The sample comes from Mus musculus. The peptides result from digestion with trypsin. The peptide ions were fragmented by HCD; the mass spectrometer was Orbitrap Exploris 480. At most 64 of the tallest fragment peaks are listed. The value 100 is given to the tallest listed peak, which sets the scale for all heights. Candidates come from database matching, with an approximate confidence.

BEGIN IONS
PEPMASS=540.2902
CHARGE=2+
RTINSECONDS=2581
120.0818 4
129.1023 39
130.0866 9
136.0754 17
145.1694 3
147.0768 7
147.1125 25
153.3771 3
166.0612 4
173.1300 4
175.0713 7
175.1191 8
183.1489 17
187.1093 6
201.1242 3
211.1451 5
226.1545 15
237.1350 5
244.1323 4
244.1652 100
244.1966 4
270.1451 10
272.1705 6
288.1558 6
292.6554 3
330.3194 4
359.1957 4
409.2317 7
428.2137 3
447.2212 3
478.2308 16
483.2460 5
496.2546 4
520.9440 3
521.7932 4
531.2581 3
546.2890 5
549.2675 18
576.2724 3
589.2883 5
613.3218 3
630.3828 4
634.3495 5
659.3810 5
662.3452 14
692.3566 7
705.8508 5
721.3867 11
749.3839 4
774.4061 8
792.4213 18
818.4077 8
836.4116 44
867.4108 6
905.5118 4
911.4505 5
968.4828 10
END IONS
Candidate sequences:
1. SSIASFKDPK (prob. 99%)
Elemental formula: C48H78N12O16 | Mass error: -0.0 ppm | Explained intensity: 62% | Backbone bonds with an ion: 7 of 9 | Protein match: Plastin-2 (Lcp1, Q61233) | Order not shown by the fragments: F6-K7
What each peak is:
F immonium: 120.08
y1-H2O: 129.10
y1-NH3: 130.09
a2: 147.08
y1: 147.11
SI-CO internal: 173.13
b2: 175.07
SI internal: 201.12
y2-H2O: 226.15
y2: 244.17
b3-H2O: 270.15
b3: 288.16
b4: 359.20
b5-H2O: 428.21
SFKD internal: 478.23
y5: 634.35
b7: 721.39
y7-H2O: 774.41
y7: 792.42
b8-H2O: 818.41
b8: 836.41
y8: 905.51